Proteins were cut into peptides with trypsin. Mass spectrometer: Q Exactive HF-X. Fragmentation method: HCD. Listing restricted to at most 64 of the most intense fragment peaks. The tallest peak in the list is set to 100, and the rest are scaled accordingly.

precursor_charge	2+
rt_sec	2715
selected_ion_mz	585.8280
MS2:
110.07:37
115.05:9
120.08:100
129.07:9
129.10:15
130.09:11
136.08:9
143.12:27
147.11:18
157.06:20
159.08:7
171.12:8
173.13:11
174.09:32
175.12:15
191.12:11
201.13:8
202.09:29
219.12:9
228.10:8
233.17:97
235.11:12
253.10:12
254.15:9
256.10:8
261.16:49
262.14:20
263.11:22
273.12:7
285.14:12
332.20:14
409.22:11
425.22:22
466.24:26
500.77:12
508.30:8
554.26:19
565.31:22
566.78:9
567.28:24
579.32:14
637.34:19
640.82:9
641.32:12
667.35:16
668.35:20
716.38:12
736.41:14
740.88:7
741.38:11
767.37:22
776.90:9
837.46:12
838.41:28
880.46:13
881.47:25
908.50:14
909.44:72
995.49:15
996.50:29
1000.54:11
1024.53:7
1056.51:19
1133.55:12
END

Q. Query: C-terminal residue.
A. Lysine, symbol K.

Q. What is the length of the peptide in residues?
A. 11 amino acid residues.

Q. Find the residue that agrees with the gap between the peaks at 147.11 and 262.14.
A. That is a gap of 115.03, so it matches aspartate (D) (residue mass 115.03).

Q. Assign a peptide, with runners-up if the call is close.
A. GLGNLHGFLDK (99%)

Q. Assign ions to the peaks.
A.
Imm-H	110.07
Imm-F	120.08
y1-H2O	129.10
y1-NH3	130.09
a2	143.12
y1	147.11
b2	171.12
y2	262.14
y9++	500.77
y5	579.32
y6	716.38
y9	1000.54
b10	1024.53
Probably mixed in: NSASIFHDGGVLEYSR [z=3] - y1 175.12, b2 202.09, b3 273.12, y3 425.22, y4 554.26, y5 667.35, y8 880.46, y9 995.49